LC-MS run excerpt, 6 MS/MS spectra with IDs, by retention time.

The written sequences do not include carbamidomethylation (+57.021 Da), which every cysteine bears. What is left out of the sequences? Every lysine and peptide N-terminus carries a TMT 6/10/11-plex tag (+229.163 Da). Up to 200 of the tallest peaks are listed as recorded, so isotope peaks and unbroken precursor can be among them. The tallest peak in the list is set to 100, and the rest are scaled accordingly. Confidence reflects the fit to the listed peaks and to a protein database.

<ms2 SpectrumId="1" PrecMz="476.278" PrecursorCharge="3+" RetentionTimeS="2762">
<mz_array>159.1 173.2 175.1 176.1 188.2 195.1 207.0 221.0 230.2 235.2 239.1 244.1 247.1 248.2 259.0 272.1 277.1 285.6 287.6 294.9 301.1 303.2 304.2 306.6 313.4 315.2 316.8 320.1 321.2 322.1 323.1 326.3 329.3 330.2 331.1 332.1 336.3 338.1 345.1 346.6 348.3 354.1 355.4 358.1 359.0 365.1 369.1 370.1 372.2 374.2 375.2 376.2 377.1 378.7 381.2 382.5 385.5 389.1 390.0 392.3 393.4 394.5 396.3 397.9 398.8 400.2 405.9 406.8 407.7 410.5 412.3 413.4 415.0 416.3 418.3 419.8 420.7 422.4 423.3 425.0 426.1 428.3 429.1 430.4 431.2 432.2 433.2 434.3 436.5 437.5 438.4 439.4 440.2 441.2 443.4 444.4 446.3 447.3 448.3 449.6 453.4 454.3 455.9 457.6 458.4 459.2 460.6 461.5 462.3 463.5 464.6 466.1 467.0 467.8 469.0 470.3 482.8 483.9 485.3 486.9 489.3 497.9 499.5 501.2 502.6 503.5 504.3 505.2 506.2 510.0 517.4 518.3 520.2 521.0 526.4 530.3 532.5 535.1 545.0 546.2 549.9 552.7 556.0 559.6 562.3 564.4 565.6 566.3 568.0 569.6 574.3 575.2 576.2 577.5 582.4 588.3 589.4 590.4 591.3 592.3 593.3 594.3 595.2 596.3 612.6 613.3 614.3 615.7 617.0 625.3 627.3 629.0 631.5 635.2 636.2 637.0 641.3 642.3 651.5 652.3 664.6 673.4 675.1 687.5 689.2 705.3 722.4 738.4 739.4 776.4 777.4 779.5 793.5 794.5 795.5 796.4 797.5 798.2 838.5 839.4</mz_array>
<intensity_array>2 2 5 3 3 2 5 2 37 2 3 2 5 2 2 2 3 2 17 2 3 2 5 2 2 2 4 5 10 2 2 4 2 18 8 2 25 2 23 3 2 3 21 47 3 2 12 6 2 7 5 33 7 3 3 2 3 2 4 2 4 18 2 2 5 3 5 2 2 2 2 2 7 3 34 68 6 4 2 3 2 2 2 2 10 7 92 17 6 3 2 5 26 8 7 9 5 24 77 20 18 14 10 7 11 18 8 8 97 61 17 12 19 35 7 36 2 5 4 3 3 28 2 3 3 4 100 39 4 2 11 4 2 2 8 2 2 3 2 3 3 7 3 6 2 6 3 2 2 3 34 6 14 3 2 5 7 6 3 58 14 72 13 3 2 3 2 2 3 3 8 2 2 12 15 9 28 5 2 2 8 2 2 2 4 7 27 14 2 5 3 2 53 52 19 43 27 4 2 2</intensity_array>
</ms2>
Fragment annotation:
y4^2+ 321.2
b4-H2O^2+ 336.3
y1-H2O 358.1
y1-H2O isotope 359.0
y1 376.2
y6^2+ 418.3
y2 433.2
y2 isotope 434.3
prec-H2O^3+ 470.3
b7^2+ 497.9
y3 504.3
b8^2+ 526.4
b3-H2O 574.3
b3-H2O isotope 575.2
b3 592.3
b3 isotope 593.3
y4 641.3
y4 isotope 642.3
y5 738.4
y5 isotope 739.4
First choice: FQSPPHAGK
Probability: 99%

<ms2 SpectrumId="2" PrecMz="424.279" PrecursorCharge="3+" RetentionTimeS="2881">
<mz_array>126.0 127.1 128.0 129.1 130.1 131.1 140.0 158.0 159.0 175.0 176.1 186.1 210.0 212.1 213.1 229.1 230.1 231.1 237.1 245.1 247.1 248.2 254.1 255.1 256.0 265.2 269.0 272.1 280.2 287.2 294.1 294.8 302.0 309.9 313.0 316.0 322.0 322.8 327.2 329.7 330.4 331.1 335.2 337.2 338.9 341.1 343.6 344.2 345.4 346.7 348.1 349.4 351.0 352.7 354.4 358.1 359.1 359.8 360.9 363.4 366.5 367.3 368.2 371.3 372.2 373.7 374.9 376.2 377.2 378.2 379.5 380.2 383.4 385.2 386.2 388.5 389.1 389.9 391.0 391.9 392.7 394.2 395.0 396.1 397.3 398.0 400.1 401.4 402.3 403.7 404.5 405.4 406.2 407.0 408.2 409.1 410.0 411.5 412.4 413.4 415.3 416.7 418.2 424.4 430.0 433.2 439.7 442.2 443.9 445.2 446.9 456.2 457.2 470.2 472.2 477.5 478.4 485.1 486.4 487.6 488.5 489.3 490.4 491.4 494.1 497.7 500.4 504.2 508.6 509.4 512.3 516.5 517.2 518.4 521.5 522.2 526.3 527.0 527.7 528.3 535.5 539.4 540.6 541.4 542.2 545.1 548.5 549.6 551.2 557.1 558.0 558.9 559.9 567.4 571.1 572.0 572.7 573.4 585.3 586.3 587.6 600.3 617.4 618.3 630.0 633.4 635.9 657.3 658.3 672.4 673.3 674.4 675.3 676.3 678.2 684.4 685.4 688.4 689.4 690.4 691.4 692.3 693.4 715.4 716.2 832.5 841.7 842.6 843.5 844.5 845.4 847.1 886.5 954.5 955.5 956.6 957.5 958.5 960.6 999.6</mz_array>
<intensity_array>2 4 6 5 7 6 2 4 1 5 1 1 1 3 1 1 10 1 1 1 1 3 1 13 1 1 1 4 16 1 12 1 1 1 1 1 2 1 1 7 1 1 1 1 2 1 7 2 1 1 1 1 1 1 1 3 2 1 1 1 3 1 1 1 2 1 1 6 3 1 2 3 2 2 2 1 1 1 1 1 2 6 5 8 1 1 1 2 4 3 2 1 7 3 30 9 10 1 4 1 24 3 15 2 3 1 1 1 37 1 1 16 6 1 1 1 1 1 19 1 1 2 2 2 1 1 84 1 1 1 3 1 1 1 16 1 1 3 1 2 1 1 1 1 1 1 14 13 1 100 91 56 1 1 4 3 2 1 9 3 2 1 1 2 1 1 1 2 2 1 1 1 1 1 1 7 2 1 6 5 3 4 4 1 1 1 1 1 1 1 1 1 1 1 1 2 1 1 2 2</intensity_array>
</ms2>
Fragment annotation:
y1 175.0
y2-NH3 255.1
y2 272.1
b1^2+ 294.1
b3^2+ 408.2
prec-H2O^3+ 418.2
b4^2+ 443.9
y4 456.2
y4 isotope 457.2
b5^2+ 500.4
y5 585.3
y5 isotope 586.3
y6 684.4
y6 isotope 685.4
First choice: KVEALPR
Probability: 99%

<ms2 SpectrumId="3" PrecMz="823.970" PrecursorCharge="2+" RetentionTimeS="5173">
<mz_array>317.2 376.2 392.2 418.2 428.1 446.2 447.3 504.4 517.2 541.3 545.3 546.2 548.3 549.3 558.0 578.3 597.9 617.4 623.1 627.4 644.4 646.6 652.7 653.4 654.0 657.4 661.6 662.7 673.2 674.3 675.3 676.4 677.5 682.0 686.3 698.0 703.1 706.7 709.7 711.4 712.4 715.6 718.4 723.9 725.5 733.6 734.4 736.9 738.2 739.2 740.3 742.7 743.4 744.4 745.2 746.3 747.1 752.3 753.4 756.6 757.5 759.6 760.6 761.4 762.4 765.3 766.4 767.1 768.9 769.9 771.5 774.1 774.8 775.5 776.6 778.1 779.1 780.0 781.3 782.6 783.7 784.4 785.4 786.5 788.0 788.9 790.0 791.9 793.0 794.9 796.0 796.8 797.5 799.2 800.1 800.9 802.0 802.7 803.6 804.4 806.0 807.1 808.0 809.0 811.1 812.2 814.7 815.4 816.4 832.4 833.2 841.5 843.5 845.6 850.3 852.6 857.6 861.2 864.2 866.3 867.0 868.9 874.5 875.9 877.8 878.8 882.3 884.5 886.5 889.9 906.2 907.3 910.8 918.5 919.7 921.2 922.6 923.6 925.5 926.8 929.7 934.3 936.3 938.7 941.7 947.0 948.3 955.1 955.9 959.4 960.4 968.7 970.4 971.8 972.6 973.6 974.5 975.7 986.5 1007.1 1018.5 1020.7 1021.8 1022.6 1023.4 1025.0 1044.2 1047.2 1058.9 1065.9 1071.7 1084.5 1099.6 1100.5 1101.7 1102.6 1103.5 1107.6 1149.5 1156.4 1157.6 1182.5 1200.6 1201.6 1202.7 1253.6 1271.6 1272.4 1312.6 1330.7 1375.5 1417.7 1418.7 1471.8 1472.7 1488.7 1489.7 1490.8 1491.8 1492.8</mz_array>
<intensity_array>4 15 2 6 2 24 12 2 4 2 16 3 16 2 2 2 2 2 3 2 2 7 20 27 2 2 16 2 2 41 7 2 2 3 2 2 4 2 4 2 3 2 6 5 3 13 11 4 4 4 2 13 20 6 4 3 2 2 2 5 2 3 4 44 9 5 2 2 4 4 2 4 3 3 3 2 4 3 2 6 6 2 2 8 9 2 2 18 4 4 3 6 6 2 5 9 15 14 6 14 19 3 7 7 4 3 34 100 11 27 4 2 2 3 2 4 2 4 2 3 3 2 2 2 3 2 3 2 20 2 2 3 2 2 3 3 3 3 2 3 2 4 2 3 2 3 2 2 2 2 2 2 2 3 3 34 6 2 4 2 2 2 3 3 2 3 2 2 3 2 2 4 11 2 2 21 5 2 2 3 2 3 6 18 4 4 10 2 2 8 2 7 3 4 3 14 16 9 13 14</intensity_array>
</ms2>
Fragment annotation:
b1 317.2
y1 376.2
a2 418.2
b2 446.2
y2 447.3
a3 517.2
b3 545.3
b3 isotope 546.2
y3 548.3
y3 isotope 549.3
y4-NH3 644.4
y4 661.6
y4 isotope 662.7
b4 674.3
b4 isotope 675.3
y5 718.4
b5-H2O 743.4
b5-H2O isotope 744.4
b5 761.4
b5 isotope 762.4
a6 804.4
prec-H2O^2+ 814.7
y6 815.4
y6 isotope 816.4
b6 832.4
b6 isotope 833.2
y7 886.5
y8 973.6
y8 isotope 974.5
b8 986.5
y9-H2O 1084.5
b9 1099.6
b9 isotope 1100.5
y9 1102.6
y9 isotope 1103.5
b10-H2O 1182.5
b10 1200.6
y10 1201.6
y10 isotope 1202.7
b11-H2O 1253.6
b11 1271.6
b11 isotope 1272.4
y11 1330.7
First choice: SEVESAPGLTAK
Probability: 99%

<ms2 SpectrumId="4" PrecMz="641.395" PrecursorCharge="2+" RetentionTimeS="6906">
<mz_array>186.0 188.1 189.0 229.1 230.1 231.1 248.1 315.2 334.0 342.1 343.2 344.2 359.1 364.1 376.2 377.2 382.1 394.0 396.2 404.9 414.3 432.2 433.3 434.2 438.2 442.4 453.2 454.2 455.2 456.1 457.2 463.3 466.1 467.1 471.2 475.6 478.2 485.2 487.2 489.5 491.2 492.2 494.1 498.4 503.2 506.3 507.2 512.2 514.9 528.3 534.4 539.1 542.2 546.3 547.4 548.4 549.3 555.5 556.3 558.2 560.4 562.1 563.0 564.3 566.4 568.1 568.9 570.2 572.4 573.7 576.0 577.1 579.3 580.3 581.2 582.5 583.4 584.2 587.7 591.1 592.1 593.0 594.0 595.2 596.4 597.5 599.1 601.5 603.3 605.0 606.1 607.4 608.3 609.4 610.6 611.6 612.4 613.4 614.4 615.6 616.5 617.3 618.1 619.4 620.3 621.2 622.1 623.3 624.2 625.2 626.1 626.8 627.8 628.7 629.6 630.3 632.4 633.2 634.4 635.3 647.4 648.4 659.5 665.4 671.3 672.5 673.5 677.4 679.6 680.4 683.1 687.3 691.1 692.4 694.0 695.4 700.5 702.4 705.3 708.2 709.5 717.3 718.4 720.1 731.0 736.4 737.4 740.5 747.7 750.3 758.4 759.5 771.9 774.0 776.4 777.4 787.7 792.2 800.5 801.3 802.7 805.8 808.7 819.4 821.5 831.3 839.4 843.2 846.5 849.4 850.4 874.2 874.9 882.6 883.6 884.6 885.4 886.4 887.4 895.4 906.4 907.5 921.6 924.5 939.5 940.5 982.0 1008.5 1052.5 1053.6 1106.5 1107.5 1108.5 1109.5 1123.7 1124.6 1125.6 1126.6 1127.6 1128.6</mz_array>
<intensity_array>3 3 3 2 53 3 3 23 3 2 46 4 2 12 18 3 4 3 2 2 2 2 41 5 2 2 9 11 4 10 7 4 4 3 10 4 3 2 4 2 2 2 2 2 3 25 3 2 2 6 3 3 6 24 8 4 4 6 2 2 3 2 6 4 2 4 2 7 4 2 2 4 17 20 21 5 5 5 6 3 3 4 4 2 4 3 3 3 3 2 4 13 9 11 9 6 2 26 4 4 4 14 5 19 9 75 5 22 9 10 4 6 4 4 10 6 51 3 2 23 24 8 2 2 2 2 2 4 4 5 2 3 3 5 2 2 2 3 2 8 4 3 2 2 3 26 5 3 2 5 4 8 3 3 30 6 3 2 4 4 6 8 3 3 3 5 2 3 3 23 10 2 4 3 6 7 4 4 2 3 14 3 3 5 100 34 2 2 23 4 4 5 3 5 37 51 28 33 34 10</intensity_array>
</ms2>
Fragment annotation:
a1 315.2
b1 343.2
y1 376.2
y1 isotope 377.2
y2 433.3
y2 isotope 434.2
a2 478.2
b2 506.3
b2 isotope 507.2
y3 546.3
y3 isotope 547.4
a3 607.4
b3-H2O 617.3
prec-H2O^2+ 632.4
b3 635.3
y4 647.4
y4 isotope 648.4
b4 736.4
b4 isotope 737.4
y5-H2O 758.4
y5 776.4
y5 isotope 777.4
b5 849.4
b5 isotope 850.4
b6 906.4
b6 isotope 907.5
y6 939.5
y6 isotope 940.5
First choice: IYETLGK
Probability: 99%

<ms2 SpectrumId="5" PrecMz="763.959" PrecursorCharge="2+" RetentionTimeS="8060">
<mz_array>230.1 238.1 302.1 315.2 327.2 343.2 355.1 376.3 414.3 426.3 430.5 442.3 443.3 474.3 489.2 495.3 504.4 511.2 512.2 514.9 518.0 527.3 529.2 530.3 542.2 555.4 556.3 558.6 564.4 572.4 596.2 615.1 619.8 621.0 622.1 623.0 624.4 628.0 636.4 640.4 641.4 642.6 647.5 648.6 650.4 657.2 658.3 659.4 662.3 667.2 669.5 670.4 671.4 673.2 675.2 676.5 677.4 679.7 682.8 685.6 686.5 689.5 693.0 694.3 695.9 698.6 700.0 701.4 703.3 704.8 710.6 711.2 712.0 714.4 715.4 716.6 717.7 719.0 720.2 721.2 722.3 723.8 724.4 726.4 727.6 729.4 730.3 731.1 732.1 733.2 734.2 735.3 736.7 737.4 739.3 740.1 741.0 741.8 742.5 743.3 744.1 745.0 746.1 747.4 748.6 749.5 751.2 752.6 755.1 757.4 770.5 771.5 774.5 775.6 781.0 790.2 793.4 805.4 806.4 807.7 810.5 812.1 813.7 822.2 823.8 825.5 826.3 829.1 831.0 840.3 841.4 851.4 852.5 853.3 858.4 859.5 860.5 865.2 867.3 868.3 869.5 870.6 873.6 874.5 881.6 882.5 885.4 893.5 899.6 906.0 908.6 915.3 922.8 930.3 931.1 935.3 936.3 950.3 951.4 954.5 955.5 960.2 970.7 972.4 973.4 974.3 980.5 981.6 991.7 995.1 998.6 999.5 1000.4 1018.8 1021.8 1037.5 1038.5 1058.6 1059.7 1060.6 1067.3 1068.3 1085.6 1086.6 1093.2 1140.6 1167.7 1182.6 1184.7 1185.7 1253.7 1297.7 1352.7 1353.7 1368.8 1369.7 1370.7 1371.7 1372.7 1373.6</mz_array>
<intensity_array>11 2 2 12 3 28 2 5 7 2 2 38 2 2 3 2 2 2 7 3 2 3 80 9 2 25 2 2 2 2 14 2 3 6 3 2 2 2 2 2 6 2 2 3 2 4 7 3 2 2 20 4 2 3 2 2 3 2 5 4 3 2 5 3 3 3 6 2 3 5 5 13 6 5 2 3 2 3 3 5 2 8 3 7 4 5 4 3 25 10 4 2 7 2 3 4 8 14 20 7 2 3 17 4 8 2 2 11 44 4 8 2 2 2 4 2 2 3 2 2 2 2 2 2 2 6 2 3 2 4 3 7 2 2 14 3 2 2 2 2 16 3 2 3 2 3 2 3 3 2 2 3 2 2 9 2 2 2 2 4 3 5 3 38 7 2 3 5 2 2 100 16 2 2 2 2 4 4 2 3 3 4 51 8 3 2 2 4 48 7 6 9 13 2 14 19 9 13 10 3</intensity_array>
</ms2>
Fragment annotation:
a1 315.2
y3-H2O 327.2
b1 343.2
b2 442.3
b2 isotope 443.3
y5-H2O 511.2
a3 527.3
y5 529.2
y5 isotope 530.3
b3 555.4
b3 isotope 556.3
y6 658.3
y6 isotope 659.4
b4 669.5
b4 isotope 670.4
a5 742.5
prec-H2O^2+ 755.1
y7 757.4
b5 770.5
b5 isotope 771.5
y8 858.4
y8 isotope 859.5
b6 869.5
b6 isotope 870.6
y9 972.4
y9 isotope 973.4
b7-H2O 980.5
b7-NH3 981.6
b7 998.6
b7 isotope 999.5
y10 1085.6
y10 isotope 1086.6
b9 1182.6
y11 1184.7
y11 isotope 1185.7
b10 1253.7
b11 1352.7
b11 isotope 1353.7
First choice: LVINTVEPSAVR
Probability: 99%

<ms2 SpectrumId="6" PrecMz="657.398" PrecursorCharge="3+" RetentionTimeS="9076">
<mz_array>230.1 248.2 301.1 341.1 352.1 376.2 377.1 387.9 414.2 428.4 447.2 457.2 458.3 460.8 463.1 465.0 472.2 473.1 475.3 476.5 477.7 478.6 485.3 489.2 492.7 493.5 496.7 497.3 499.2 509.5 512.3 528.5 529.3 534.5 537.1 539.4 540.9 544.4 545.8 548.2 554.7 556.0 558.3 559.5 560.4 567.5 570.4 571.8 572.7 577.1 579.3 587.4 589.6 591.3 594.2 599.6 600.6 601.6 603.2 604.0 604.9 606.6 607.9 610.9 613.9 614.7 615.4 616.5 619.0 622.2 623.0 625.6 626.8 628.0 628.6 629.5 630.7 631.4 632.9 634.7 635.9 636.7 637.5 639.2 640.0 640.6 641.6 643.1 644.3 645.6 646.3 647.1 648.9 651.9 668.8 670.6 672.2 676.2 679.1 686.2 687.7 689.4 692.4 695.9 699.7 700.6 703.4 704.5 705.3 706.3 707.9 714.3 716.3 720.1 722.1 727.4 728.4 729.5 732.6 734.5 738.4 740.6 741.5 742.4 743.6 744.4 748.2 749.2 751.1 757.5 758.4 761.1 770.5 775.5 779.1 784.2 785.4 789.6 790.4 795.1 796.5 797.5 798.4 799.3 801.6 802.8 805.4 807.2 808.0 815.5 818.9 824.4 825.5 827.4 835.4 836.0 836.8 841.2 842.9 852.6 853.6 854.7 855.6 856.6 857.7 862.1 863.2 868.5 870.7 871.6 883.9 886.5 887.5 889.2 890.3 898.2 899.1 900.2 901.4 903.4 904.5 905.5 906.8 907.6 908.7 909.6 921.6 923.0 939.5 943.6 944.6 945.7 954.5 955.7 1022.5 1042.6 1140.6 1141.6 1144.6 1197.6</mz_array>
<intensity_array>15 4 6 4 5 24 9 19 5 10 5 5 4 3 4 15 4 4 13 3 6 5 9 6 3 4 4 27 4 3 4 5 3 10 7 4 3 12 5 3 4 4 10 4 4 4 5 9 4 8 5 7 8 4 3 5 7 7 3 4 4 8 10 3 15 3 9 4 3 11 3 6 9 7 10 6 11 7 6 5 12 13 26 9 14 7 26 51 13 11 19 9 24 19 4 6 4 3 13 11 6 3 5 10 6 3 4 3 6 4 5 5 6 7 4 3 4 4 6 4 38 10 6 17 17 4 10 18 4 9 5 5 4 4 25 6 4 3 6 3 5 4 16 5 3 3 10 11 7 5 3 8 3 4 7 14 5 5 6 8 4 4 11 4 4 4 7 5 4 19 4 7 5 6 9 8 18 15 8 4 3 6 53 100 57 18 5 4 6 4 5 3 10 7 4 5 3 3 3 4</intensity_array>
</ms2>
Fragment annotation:
b1 301.1
y1 376.2
y1 isotope 377.1
y5^2+ 387.9
b2 414.2
b3 485.3
b8^2+ 534.5
y8^2+ 558.3
y10^2+ 679.1
y4 703.4
b5 742.4
y12^2+ 779.1
b6 855.6
b6 isotope 856.6
y6 903.4
b7 954.5
b7 isotope 955.7
First choice: ALAEQLVLEANGRK
Probability: 99%

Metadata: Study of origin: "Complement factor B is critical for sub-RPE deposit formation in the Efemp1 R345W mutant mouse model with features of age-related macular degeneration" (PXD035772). The biological source of the sample is Mus musculus. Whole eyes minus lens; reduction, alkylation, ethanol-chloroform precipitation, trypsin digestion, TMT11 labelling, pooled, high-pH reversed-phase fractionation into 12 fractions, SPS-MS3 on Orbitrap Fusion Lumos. Protease for the digest: trypsin. Acquisition: CID on Orbitrap Fusion Lumos. Fragment masses are of low resolution, good to about 0.5 m/z.